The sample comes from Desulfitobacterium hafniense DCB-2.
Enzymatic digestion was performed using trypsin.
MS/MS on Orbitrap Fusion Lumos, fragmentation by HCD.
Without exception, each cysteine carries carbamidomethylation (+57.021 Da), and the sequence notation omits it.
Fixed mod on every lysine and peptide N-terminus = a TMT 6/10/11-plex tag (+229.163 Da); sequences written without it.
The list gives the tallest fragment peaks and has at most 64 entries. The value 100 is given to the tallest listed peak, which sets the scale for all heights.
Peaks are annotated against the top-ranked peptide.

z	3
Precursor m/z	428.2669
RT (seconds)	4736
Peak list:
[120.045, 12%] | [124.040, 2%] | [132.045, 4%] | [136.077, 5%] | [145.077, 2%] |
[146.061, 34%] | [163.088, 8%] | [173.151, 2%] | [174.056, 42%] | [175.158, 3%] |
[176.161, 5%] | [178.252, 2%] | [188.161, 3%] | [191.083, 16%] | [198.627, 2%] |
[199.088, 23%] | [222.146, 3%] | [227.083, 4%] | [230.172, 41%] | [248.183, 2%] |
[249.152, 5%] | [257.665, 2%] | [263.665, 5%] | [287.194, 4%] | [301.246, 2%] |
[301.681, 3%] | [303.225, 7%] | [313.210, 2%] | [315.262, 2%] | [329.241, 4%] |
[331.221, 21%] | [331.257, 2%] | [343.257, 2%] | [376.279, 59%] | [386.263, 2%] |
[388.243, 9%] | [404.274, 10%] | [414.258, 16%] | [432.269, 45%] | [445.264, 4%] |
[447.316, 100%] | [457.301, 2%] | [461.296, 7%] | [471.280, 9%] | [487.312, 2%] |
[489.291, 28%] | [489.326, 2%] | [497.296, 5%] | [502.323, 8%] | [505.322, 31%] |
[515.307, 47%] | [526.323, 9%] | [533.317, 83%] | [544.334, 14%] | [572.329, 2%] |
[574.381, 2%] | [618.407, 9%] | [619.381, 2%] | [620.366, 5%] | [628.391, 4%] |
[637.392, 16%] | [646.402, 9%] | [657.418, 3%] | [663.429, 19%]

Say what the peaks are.
376.279 y1, 447.316 y2, 637.392 y3, 331.221 b1, 432.269 b2, 533.317 b3, 646.402 b4, 619.381 y3-H2O, 620.366 y3-NH3, 414.258 b2-H2O, 515.307 b3-H2O, 628.391 b4-H2O, 303.225 a1, 404.274 a2, 505.322 a3, 618.407 a4, 230.172 cleaved tag

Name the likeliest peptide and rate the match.
TTTLW(+3.99)AK, 0.90

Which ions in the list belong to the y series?
y1, y2 and y3.

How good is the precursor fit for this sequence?
Against the calculated m/z of 428.2639, the error is +7.0 ppm.

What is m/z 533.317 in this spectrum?
The peak at m/z 533.317 belongs to b3, i.e. the first 3 residues (TTT), charge 1+.